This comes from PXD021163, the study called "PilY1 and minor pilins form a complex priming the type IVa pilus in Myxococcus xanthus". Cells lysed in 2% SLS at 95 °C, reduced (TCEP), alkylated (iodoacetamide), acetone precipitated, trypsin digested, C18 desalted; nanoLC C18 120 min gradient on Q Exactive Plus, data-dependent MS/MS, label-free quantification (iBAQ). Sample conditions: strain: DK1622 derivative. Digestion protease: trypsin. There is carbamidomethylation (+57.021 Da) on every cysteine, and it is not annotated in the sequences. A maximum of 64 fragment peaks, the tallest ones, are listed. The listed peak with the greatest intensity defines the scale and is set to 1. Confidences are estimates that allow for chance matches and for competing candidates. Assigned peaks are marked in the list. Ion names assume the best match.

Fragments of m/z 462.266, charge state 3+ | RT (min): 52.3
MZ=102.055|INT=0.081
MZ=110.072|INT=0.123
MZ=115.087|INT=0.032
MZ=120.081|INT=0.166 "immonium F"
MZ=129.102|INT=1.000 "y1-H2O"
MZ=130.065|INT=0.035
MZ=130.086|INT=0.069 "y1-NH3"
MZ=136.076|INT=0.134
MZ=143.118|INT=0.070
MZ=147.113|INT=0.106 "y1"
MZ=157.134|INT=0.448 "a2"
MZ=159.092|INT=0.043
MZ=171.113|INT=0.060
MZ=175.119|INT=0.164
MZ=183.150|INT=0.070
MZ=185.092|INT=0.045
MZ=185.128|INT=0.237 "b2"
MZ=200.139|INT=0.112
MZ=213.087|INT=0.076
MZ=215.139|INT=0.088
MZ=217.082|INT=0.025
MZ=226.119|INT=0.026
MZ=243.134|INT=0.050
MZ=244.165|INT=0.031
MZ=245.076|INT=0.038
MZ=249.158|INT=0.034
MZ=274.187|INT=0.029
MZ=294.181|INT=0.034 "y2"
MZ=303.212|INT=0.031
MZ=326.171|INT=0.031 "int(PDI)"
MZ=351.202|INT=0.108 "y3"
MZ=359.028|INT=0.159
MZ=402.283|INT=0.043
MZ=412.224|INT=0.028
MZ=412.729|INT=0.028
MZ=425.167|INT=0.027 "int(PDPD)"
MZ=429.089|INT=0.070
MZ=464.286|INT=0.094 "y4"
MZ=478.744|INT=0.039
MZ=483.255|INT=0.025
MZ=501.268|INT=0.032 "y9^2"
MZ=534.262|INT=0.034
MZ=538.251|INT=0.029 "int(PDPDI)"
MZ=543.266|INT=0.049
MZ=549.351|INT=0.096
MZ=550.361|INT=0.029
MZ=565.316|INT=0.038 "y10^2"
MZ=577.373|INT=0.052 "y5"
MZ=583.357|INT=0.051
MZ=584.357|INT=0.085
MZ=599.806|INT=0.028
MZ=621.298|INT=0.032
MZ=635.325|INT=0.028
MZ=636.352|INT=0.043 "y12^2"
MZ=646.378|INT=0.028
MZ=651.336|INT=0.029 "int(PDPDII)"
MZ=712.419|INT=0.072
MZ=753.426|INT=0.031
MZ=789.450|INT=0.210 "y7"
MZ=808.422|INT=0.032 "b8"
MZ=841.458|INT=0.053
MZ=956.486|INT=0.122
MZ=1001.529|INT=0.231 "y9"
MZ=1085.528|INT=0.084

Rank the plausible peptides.
1. IAAKPDPDIIGFK [99%]
Likely co-fragmented peptide: IALEDEYFVKR (3+), giving 175.12 -> y1 | 303.21 -> y2 | 402.28 -> y3 | 549.35 -> y4 | 841.46 -> y6 | 956.49 -> y7 | 1085.53 -> y8